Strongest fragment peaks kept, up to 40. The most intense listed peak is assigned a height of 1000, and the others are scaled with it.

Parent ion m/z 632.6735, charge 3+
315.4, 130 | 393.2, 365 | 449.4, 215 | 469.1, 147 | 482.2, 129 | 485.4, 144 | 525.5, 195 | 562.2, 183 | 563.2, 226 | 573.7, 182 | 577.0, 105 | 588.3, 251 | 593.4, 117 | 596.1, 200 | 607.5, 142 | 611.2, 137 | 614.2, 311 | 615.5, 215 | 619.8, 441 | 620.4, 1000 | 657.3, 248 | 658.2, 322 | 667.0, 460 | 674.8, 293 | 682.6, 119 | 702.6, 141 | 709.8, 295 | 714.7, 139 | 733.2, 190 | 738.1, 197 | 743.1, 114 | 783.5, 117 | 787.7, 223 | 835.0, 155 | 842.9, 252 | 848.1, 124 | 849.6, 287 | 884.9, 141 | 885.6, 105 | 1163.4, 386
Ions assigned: 393.2 (y3), 563.2 (y5), 620.4 (y6), 733.2 (y7), 611.2 (y11++), 562.2 (b5), 1163.4 (b10), 667.0 (b12++), 702.6 (b13++), 657.3 (b6-H2O), 658.2 (b12-H2O++)
Hits:
* LTSIM[+15.9949]LPLYDIGAVAM[+15.9949]R 99%
Modifications: oxidation on M5 and oxidation on M16 | Calculated mass: 1894.9896 Da | Precursor error: +4.8 ppm | Backbone bonds with an ion: 7 of 16 | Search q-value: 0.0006 | Taxon: Trichococcus patagoniensis | Observed mass: 1894.999 Da

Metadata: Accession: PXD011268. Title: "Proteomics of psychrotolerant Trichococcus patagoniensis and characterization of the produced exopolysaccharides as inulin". The analysed material came from Trichococcus patagoniensis. Conditions of this sample: strain: DSM 18806T; material: cells; treatment: growth at 0 °C; extract: French press lysate, in-gel tryptic digest; fraction: gel slice c. The enzyme used for digestion was trypsin. Mass spectrometer: LTQ Orbitrap. Fragmentation method: CID. Fragment m/z values are accurate only to about 0.5.